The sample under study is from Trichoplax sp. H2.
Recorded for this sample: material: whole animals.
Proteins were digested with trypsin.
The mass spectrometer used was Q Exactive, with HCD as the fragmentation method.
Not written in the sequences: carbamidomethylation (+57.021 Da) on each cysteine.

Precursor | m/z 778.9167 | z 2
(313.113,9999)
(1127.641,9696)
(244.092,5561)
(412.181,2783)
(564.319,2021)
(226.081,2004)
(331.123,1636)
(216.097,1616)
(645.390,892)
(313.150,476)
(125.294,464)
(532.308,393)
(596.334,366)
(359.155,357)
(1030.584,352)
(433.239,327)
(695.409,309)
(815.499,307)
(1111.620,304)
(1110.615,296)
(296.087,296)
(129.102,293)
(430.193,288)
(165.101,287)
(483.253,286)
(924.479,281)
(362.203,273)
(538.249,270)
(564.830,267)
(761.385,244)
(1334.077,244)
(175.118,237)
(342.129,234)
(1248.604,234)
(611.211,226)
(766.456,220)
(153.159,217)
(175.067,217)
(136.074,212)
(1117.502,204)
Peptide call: NESVPGSAGILVANTK (prob. 0.99)
Modified residues: none
Molecular formula: C66H113N19O24
Cleavages seen: 9 of 15
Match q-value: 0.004
Termini: one end was not made by the enzyme
Stretches of unproven order: N1-E2, G6-A8, G9-I10, N14-K16
Peaks accounted for:
(313.113,9999) (b3-H2O)
(1127.641,9696) (y12)
(244.092,5561) (b2)
(412.181,2783) (b4-H2O)
(564.319,2021) (y12(2+))
(226.081,2004) (b2-H2O)
(331.123,1636) (b3)
(216.097,1616) (a2)
(645.390,892) (y6)
(313.150,476) (internal PGSA)
(125.294,464) (unassigned)
(532.308,393) (y5)
(596.334,366) (unassigned)
(359.155,357) (unassigned)
(1030.584,352) (y11)
(433.239,327) (y4)
(695.409,309) (unassigned)
(815.499,307) (y8)
(1111.620,304) (y12-NH3 isotope)
(1110.615,296) (y12-NH3)
(296.087,296) (unassigned)
(129.102,293) (y1-H2O)
(430.193,288) (b4)
(165.101,287) (unassigned)
(483.253,286) (internal PGSAGI)
(924.479,281) (unassigned)
(362.203,273) (y3)
(538.249,270) (unassigned)
(564.830,267) (unassigned)
(761.385,244) (unassigned)
(1334.077,244) (unassigned)
(175.118,237) (unassigned)
(342.129,234) (unassigned)
(1248.604,234) (unassigned)
(611.211,226) (unassigned)
(766.456,220) (unassigned)
(153.159,217) (unassigned)
(175.067,217) (unassigned)
(136.074,212) (unassigned)
(1117.502,204) (unassigned)